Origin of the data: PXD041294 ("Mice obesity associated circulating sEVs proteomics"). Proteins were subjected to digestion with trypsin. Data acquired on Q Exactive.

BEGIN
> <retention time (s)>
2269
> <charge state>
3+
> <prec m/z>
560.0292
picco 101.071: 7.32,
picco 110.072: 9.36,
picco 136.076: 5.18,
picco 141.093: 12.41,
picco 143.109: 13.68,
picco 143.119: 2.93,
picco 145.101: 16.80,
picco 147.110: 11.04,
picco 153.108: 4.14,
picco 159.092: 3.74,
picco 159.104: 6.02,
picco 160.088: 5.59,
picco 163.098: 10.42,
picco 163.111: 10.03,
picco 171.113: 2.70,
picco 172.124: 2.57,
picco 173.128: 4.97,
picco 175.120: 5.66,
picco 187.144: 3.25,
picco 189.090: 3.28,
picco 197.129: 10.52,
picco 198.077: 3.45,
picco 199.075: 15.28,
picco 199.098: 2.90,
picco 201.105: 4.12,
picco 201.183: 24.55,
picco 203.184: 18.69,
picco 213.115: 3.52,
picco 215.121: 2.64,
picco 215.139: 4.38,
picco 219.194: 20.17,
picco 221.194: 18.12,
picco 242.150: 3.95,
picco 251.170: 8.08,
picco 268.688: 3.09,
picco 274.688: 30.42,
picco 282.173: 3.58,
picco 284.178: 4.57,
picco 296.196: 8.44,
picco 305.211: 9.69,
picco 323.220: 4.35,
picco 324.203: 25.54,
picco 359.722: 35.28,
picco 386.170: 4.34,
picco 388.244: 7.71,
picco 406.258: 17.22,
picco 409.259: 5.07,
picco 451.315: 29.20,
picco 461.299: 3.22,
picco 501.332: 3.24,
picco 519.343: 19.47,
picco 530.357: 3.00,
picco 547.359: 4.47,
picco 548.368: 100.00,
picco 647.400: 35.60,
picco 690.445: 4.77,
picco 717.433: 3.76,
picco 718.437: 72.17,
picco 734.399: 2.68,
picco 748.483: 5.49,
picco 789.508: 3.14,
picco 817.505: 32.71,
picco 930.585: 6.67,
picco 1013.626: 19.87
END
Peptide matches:
- (itraq8)-TIQAVLTVPK(itraq8) (prob. 99%)
Monoisotopic mass: 1677.0650 Da; Precursor error: +0.4 ppm; Neutral mass: 1677.066 Da
Peak assignments: 451.32 -> y1; 548.37 -> y2; 274.69 -> y2^2; 748.48 -> y4; 406.26 -> b1; 519.34 -> b2; 647.40 -> b3; 718.44 -> b4; 817.51 -> b5; 930.59 -> b6; 530.36 -> y2-H2O; 501.33 -> b2-H2O; 1013.63 -> b7-H2O; 690.45 -> a4; 789.51 -> a5; 143.12 -> AV-CO internal; 171.11 -> AV internal; 187.14 -> LT-CO internal; 197.13 -> VP internal; 215.14 -> LT internal; 242.15 -> IQ internal; 101.07 -> immonium Q; 305.21 -> whole tag